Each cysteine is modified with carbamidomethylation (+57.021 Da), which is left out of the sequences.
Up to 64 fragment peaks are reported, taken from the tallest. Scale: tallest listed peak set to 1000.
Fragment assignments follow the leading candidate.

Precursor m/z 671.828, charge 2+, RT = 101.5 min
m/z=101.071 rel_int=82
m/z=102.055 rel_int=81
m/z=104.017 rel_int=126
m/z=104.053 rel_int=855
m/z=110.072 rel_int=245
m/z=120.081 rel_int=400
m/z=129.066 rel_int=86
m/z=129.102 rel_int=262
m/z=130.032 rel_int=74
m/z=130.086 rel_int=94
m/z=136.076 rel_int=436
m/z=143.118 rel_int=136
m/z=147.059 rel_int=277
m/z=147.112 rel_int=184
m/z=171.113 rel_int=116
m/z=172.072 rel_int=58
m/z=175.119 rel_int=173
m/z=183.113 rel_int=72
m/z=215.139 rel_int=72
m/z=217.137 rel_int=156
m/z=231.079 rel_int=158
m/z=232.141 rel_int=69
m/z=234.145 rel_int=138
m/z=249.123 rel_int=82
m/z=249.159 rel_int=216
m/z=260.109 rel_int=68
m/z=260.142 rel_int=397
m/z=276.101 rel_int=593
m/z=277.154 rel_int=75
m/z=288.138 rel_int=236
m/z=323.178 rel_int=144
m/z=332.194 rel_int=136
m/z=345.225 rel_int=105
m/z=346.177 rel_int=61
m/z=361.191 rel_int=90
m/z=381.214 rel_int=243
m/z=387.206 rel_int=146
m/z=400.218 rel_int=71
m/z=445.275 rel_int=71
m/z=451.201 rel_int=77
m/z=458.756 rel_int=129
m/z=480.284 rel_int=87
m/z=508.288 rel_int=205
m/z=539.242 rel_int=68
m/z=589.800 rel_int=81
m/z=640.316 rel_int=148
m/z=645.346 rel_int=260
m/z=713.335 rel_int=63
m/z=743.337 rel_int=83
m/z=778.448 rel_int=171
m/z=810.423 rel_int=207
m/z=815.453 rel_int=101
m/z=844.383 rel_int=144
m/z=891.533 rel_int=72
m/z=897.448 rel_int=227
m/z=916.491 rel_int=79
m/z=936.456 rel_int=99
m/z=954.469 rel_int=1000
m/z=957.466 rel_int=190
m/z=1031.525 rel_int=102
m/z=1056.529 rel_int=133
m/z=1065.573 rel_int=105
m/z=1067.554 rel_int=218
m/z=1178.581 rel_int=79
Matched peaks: 104.053 -> M immonium | 120.081 -> F immonium | 129.102 -> y1-H2O | 130.086 -> y1-NH3 | 143.118 -> internal IG-CO | 147.112 -> y1 | 171.113 -> internal IG | 234.145 -> y2 | 276.101 -> b3 | 381.214 -> y3 | 480.284 -> y4 | 640.316 -> y5 | 810.423 -> y7 | 897.448 -> y8 | 936.456 -> y9-H2O | 954.469 -> y9 | 1067.554 -> y10
Call: SGMIGSGLCVFSK (99%)
Mods: only the fixed ones; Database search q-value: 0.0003; Protein: Sphingomyelin phosphodiesterase 2 (Smpd2, O70572); Residues: 75-87; Observed mass: 1341.641 Da

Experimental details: This one is from Mus musculus. Membrane preparations extracted with 100 mM Na2CO3 pH 11, pellets solubilized in ComplexioLyte91, short SDS-PAGE, in-gel tryptic digestion; nanoLC C18 reversed-phase, LTQ Orbitrap XL (also Q Exactive HF-X), label-free quantification. For digestion, trypsin was used.